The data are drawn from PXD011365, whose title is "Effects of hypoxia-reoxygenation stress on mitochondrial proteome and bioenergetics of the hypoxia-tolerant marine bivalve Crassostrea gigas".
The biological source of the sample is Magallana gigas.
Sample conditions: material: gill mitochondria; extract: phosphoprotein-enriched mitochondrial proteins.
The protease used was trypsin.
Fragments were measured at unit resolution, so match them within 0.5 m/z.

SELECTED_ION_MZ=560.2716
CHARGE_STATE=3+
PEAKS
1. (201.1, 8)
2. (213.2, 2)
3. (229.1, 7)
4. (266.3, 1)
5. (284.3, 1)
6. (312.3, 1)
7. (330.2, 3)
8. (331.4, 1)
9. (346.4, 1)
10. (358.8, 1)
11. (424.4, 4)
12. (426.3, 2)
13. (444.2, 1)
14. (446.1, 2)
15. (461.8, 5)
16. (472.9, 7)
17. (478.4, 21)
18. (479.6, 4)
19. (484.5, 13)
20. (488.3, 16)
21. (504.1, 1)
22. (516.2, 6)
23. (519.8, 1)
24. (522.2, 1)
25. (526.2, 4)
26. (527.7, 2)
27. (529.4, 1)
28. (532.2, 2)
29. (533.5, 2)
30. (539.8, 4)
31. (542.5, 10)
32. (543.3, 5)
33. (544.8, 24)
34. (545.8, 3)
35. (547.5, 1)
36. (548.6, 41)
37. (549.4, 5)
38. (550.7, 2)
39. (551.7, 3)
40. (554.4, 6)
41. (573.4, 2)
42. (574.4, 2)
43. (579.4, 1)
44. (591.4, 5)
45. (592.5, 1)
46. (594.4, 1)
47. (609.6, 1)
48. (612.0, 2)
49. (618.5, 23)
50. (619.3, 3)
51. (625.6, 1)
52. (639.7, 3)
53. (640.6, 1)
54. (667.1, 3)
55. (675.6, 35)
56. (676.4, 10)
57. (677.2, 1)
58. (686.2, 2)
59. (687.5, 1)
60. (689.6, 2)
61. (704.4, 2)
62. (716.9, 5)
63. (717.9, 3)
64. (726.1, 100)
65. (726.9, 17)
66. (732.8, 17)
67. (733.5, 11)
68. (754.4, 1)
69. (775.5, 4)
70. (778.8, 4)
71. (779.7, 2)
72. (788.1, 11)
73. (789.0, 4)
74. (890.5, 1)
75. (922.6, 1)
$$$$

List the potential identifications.
DLTNFIQMHYSPGR
Estimated probability: 99%
Close rivals: n/a

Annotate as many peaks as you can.
y7++ = 424.4, y8++ = 488.3, y9++ = 544.8, y10++ = 618.5, y11++ = 675.6, y12++ = 726.1, y12+++ = 484.5, b2 = 229.1, b3 = 330.2, b5 = 591.4, b6 = 704.4, b9++ = 550.7, y12-H2O+++ = 478.4, a2 = 201.1, b5 isotope = 592.5

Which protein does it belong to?
Mitochondrial-processing peptidase subunit beta (A0A8W8LKQ2), residues 210 to 223 (other genes whose proteins hold it: 5).

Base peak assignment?
The peak at m/z 726.1 is assigned to y12++, which represents the last 12 residues (TNFIQMHYSPGR), charge 2+.

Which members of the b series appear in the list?
b2, b3, b5, b6 and b9.